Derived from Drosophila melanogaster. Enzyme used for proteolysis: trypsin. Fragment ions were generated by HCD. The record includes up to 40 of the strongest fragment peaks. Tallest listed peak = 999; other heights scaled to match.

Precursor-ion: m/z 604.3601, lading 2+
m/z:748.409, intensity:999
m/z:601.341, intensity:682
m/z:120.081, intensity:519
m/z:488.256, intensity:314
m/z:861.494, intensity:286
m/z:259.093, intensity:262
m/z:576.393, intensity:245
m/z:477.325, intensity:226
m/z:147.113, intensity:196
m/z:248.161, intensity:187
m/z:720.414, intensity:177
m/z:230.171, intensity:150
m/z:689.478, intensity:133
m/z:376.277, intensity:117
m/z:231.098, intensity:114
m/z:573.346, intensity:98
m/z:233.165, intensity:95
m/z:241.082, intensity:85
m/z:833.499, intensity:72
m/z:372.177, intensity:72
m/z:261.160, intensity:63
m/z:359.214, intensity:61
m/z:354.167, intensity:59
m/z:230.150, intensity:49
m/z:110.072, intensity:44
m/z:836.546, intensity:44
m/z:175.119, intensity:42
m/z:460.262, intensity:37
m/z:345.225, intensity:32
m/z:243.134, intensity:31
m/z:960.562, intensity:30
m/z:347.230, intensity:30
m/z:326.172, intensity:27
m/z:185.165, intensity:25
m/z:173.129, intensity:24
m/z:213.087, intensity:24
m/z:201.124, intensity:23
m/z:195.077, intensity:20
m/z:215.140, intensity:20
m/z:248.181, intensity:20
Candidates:
  EELFIVTK(tmt) - firm, 99%
Mods: a TMT 6/10/11-plex tag on K8
Elemental formula: C54[13C]4H95N10[15N]O16
Explained intensity: 35%
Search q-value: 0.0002
Protein match: LD24679p (Ar5, Q9VHX4)
Organism: Drosophila melanogaster
Ions assigned: 120.081 (imm(F)), 230.171 (cleaved tag), 231.098 (a2), 241.082 (b2-H2O), 259.093 (b2), 354.167 (b3-H2O), 372.177 (b3), 376.277 (y1), 477.325 (y2), 576.393 (y3), 689.478 (y4), 836.546 (y5)